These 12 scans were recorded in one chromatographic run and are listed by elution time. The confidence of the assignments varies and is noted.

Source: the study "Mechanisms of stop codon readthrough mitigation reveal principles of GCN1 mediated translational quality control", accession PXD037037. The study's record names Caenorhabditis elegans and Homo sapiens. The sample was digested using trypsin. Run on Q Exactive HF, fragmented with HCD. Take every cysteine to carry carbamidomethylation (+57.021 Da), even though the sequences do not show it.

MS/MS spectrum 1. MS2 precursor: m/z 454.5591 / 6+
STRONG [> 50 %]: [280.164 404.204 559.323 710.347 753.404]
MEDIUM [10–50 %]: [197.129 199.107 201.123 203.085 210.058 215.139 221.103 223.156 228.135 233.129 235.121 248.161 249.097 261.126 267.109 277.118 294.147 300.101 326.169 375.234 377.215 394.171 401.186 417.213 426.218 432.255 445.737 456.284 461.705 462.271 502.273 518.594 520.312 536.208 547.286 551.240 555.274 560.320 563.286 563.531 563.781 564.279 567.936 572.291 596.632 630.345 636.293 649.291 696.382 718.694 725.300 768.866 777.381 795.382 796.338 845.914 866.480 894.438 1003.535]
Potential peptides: {"GVAMNPVEHPHGGGNHQHIGHPSTVR": "90%"}
Theoretical neutral mass: 2721.3055 Da
Mass error: +2.0 ppm
Share of listed intensity explained: 37%
Fragment ions: 375.234 y(3); 462.271 y(4); 559.323 y(5); 280.164 y(5) 2+; 696.382 y(6); 753.404 y(7); 866.480 y(8); 1003.535 y(9); 502.273 y(9) 2+; 777.381 y(15) 2+; 518.594 y(15) 3+; 845.914 y(16) 2+; 564.279 y(16) 3+; 894.438 y(17) 2+; 596.632 y(17) 3+; 228.135 b(3); 768.866 y(15)-NH3 2+; 326.169 internal PVE

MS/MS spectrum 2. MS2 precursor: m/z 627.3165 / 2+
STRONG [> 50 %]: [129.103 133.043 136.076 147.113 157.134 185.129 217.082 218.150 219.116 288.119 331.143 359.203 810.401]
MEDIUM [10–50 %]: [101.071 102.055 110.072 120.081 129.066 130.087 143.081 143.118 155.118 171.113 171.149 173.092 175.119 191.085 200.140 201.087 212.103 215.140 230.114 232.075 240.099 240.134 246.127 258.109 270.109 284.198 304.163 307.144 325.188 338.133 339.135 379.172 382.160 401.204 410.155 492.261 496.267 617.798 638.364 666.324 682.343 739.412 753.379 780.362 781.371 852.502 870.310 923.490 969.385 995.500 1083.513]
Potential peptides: {"VACIGAWHPSR": "99%"}
Theoretical neutral mass: 1252.6135 Da
Mass error: +3.9 ppm
Share of listed intensity explained: 28%
Fragment ions: 175.119 y(1); 359.203 y(3); 496.267 y(4); 682.343 y(5); 753.379 y(6); 810.401 y(7); 923.490 y(8); 1083.513 y(9); 171.113 b(2); 331.143 b(3); 143.118 a(2); 110.072 imm(H); 133.043 imm(C(cam))

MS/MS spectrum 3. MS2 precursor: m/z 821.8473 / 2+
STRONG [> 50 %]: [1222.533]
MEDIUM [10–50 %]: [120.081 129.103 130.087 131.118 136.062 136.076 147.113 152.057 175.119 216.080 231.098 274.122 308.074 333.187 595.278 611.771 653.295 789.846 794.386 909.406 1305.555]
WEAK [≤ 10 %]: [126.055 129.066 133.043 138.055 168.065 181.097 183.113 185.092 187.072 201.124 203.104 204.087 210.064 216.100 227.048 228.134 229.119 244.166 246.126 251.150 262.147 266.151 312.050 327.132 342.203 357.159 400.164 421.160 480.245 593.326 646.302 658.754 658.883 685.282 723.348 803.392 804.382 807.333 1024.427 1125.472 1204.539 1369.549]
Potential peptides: {"ICM[+15.9949]PTDDAQFDASR": "99%"}
Theoretical neutral mass: 1641.6763 Da
Mass error: +2.3 ppm
Share of listed intensity explained: 51%
Fragment ions: 175.119 y(1); 262.147 y(2); 333.187 y(3); 595.278 y(5); 723.348 y(6); 794.386 y(7); 909.406 y(8); 1024.427 y(9); 1125.472 y(10); 1222.533 y(11); 611.771 y(11) 2+; 1369.549 y(12); 685.282 y(12) 2+; 274.122 b(2); 421.160 b(3); 1204.539 y(11)-H2O; 357.159 b(3)-CH4SO; 246.126 a(2); 789.846 precursor-CH4SO 2+; 187.072 internal DA; 308.074 internal CM[+15.9949]; 120.081 imm(F); 133.043 imm(C(cam))

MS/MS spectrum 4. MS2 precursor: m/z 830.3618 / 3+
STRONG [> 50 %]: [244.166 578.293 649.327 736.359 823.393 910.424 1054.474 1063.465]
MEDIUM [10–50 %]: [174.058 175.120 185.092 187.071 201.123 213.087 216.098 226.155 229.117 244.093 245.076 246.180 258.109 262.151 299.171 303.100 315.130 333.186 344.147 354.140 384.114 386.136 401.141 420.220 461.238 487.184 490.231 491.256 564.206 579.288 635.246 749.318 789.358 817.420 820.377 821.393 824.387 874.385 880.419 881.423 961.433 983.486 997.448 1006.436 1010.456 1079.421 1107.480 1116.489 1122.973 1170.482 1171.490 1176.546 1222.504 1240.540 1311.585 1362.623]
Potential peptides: {"GNNDYASLDEVAGEGSSSSASASASR": "99%"}
Theoretical neutral mass: 2488.0586 Da
Mass error: +2.0 ppm
Share of listed intensity explained: 52%
Fragment ions: 175.120 y(1); 262.151 y(2); 333.186 y(3); 420.220 y(4); 491.256 y(5); 578.293 y(6); 649.327 y(7); 736.359 y(8); 823.393 y(9); 910.424 y(10); 997.448 y(11); 1054.474 y(12); 1240.540 y(14); 1311.585 y(15); 401.141 b(4); 564.206 b(5); 635.246 b(6); 1079.421 b(10); 490.231 y(11)-H2O 2+; 384.114 b(4)-NH3; 187.071 internal GE; 201.123 internal SL; 229.117 internal LD; 244.093 internal GEG; 245.076 internal DE; 258.109 internal AGE; 315.130 internal AGEG; 344.147 internal DEV

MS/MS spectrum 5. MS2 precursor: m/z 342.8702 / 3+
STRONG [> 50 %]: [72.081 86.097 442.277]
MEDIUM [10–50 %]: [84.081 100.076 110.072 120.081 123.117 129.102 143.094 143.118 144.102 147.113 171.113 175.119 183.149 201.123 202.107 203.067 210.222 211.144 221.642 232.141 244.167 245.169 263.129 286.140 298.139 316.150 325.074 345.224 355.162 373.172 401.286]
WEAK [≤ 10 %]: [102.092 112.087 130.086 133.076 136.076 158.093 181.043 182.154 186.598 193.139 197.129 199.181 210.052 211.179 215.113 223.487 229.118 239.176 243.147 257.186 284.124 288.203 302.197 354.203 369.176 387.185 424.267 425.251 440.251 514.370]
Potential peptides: {"AVDSLVPIGR": "99%"}
Theoretical neutral mass: 1025.5869 Da
Mass error: +1.8 ppm
Share of listed intensity explained: 62%
Fragment ions: 175.119 y(1); 232.141 y(2); 345.224 y(3); 442.277 y(4); 221.642 y(4) 2+; 171.113 b(2); 286.140 b(3); 373.172 b(4); 158.093 y(1)-NH3; 215.113 y(2)-NH3; 424.267 y(4)-H2O; 425.251 y(4)-NH3; 355.162 b(4)-H2O; 143.118 a(2); 183.149 internal PI-CO; 197.129 internal VP; 201.123 internal SL; 203.067 internal DS; 211.144 internal PI; 298.139 internal DSL-H2O; 316.150 internal DSL; 72.081 imm(V); 86.097 imm(L/I); 112.087 imm(R-NH3)

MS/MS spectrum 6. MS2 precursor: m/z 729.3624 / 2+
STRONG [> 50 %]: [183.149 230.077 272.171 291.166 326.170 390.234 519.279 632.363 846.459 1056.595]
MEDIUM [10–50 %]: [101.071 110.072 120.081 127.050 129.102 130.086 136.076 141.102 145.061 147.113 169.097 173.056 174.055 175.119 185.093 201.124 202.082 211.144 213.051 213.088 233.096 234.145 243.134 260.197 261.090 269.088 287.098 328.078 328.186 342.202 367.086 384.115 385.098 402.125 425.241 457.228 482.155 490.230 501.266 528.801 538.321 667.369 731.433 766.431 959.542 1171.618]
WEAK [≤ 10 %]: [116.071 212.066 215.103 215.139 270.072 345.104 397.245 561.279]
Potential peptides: {"GDNDPIDVIEVGSK": "99%"}
Theoretical neutral mass: 1456.7046 Da
Mass error: +3.9 ppm
Share of listed intensity explained: 76%
Fragment ions: 147.113 y(1); 234.145 y(2); 291.166 y(3); 390.234 y(4); 519.279 y(5); 632.363 y(6); 731.433 y(7); 846.459 y(8); 959.542 y(9); 1056.595 y(10); 528.801 y(10) 2+; 1171.618 y(11); 173.056 b(2); 287.098 b(3); 402.125 b(4); 129.102 y(1)-H2O; 130.086 y(1)-NH3; 501.266 y(5)-H2O; 269.088 b(3)-H2O; 270.072 b(3)-NH3; 384.115 b(4)-H2O; 385.098 b(4)-NH3; 482.155 b(5)-NH3; 145.061 a(2); 183.149 internal PI-CO; 185.093 internal DP-CO; 202.082 internal DN-CO; 211.144 internal PI; 213.088 internal DP; 215.103 internal DV; 215.139 internal IE-CO; 230.077 internal DN; 243.134 internal IE; 326.170 internal DPI; 328.186 internal IDV; 342.202 internal VIE; 345.104 internal DND; 425.241 internal PIDV; 457.228 internal DVIE; 538.321 internal PIDVI; 667.369 internal PIDVIE

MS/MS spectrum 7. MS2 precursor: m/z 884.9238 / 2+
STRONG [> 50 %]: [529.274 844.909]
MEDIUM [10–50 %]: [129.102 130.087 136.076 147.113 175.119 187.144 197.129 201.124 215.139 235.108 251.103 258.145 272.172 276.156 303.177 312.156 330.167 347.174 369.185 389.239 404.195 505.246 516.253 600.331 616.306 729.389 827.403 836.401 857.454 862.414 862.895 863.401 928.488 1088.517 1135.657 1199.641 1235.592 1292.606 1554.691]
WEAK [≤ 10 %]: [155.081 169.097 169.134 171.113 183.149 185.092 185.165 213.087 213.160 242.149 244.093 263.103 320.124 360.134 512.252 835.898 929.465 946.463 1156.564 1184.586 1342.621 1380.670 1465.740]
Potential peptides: {"LTDFGFCAQLSPEQR": "99%"}
Theoretical neutral mass: 1767.8250 Da
Mass error: +4.5 ppm
Share of listed intensity explained: 39%
Fragment ions: 175.119 y(1); 303.177 y(2); 529.274 y(4); 616.306 y(5); 729.389 y(6); 857.454 y(7); 928.488 y(8); 1088.517 y(9); 1235.592 y(10); 1292.606 y(11); 1554.691 y(13); 215.139 b(2); 330.167 b(3); 512.252 y(4)-NH3; 197.129 b(2)-H2O; 312.156 b(3)-H2O; 187.144 a(2); 320.124 internal DFG; 360.134 internal CAQ

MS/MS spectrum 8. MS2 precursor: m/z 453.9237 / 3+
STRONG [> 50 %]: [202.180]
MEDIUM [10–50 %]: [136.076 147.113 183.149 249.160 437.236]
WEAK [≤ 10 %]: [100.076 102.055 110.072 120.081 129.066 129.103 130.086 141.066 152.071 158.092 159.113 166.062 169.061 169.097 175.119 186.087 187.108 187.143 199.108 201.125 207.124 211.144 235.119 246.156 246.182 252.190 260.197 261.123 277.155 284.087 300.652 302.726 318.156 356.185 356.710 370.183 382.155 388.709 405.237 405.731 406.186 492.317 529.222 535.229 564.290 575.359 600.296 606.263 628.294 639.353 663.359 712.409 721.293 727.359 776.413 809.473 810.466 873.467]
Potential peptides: {"IYPLPHM[+15.9949]FVVK": "99%"}
Theoretical neutral mass: 1358.7421 Da
Mass error: +5.3 ppm
Share of listed intensity explained: 41%
Fragment ions: 147.113 y(1); 246.182 y(2); 492.317 y(4); 639.353 y(5); 776.413 y(6); 388.709 y(6) 2+; 873.467 y(7); 437.236 y(7) 2+; 277.155 b(2); 129.103 y(1)-H2O; 130.086 y(1)-NH3; 575.359 y(5)-CH4SO; 712.409 y(6)-CH4SO; 356.710 y(6)-CH4SO 2+; 809.473 y(7)-CH4SO; 405.237 y(7)-CH4SO 2+; 249.160 a(2); 382.155 internal PHM[+15.9949]; 529.222 internal PHM[+15.9949]F; 628.294 internal PHM[+15.9949]FV; 727.359 internal PHM[+15.9949]FVV; 110.072 imm(H); 120.081 imm(F); 136.076 imm(Y)

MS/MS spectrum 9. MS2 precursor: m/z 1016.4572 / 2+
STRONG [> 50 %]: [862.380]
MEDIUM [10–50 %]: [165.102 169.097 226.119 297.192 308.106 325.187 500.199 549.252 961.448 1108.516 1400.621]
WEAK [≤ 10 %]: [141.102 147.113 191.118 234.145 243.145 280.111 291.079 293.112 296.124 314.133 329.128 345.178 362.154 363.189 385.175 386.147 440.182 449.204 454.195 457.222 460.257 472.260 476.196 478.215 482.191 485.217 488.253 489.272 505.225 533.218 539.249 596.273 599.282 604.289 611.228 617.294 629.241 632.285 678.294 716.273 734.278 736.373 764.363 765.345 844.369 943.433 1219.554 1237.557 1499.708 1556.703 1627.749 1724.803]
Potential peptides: {"FCPAGVYEFVPSEADESK": "99%"}
Theoretical neutral mass: 2030.8932 Da
Mass error: +3.3 ppm
Share of listed intensity explained: 74%
Fragment ions: 147.113 y(1); 234.145 y(2); 363.189 y(3); 478.215 y(4); 549.252 y(5); 678.294 y(6); 862.380 y(8); 961.448 y(9); 1108.516 y(10); 1237.557 y(11); 1400.621 y(12); 1556.703 y(14); 1627.749 y(15); 1724.803 y(16); 308.106 b(2); 476.196 b(4); 533.218 b(5); 632.285 b(6); 345.178 y(3)-H2O; 844.369 y(8)-H2O; 943.433 y(9)-H2O; 1219.554 y(11)-H2O; 280.111 a(2); 505.225 a(5); 604.289 a(6); 141.102 internal PA-CO; 169.097 internal PA; 226.119 internal PAG; 293.112 internal YE; 296.124 internal PSE-H2O; 314.133 internal PSE; 325.187 internal PAGV; 329.128 internal CPA; 385.175 internal PSEA; 386.147 internal CPAG; 440.182 internal YEF; 449.204 internal GVYE; 488.253 internal PAGVY; 500.199 internal PSEAD; 539.249 internal VYEF; 617.294 internal PAGVYE; 629.241 internal PSEADE

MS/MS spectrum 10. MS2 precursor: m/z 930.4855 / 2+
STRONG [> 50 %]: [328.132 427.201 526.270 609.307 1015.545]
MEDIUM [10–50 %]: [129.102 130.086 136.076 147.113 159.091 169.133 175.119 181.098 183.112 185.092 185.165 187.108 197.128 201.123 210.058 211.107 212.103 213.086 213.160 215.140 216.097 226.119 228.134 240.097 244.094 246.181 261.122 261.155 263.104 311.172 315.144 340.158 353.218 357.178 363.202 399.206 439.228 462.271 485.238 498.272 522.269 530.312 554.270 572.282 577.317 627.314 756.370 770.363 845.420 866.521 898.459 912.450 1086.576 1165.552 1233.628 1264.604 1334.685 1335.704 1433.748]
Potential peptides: no peptide assigned

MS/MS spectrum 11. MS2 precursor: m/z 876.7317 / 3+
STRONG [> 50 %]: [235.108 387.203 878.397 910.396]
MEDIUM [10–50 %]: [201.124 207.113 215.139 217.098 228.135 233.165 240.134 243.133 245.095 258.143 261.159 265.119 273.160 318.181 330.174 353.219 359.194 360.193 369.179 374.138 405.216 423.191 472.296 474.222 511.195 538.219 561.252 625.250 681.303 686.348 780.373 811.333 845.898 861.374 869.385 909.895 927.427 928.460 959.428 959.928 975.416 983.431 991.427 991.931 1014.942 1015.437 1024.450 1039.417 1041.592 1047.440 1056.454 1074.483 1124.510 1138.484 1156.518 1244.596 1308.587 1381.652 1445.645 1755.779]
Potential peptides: {"GLFSIEYPM[+15.9949]EHGIVNNWSDM[+15.9949]EK": "99%"}
Theoretical neutral mass: 2627.1672 Da
Mass error: +2.3 ppm
Share of listed intensity explained: 53%
Fragment ions: 423.191 y(3); 538.219 y(4); 625.250 y(5); 811.333 y(6); 1039.417 y(8); 1138.484 y(9); 1308.587 y(11); 1445.645 y(12); 861.374 y(14) 2+; 909.895 y(15) 2+; 991.427 y(16) 2+; 318.181 b(3); 405.216 b(4); 258.143 y(2)-H2O; 359.194 y(3)-CH4SO; 474.222 y(4)-CH4SO; 561.252 y(5)-CH4SO; 975.416 y(8)-CH4SO; 1074.483 y(9)-CH4SO; 1244.596 y(11)-CH4SO; 1381.652 y(12)-CH4SO; 959.428 y(16)-CH4SO 2+; 1047.440 y(17)-NH3 2+; 387.203 b(4)-H2O; 374.138 internal PM[+15.9949]E; 511.195 internal PM[+15.9949]EH; 681.303 internal PM[+15.9949]EHGI; 910.396 y(15) 2+ isotope; 959.928 y(16)-CH4SO 2+ isotope; 991.931 y(16) 2+ isotope

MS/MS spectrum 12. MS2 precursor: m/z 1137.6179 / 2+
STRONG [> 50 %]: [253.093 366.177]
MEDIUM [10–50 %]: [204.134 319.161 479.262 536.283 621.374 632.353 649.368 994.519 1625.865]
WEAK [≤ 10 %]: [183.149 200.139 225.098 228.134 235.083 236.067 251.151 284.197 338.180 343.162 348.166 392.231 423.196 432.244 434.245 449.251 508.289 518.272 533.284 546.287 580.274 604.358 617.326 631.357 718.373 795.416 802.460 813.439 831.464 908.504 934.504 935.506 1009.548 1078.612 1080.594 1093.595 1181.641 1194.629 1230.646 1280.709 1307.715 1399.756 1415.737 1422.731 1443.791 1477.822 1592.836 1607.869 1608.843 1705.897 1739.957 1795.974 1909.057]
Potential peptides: {"DHILGLPIGQHVYLTANIDGK": "99%"}
Theoretical neutral mass: 2273.2168 Da
Mass error: +1.9 ppm
Share of listed intensity explained: 84%
Fragment ions: 204.134 y(2); 319.161 y(3); 432.244 y(4); 546.287 y(5); 617.326 y(6); 718.373 y(7); 831.464 y(8); 994.519 y(9); 1093.595 y(10); 1230.646 y(11); 1415.737 y(13); 1625.865 y(15); 813.439 y(15) 2+; 1795.974 y(17); 1909.057 y(18); 253.093 b(2); 366.177 b(3); 479.262 b(4); 536.283 b(5); 649.368 b(6); 1181.641 b(11); 1280.709 b(12); 1443.791 b(13); 1607.869 y(15)-H2O; 1608.843 y(15)-NH3; 235.083 b(2)-H2O; 348.166 b(3)-H2O; 518.272 b(5)-H2O; 631.357 b(6)-H2O; 632.353 b(12)-NH3 2+; 225.098 a(2); 338.180 a(3); 508.289 a(5); 621.374 a(6); 200.139 internal NI-CO; 228.134 internal NI; 251.151 internal HI; 284.197 internal ILG; 343.162 internal NID; 533.284 internal PIGQH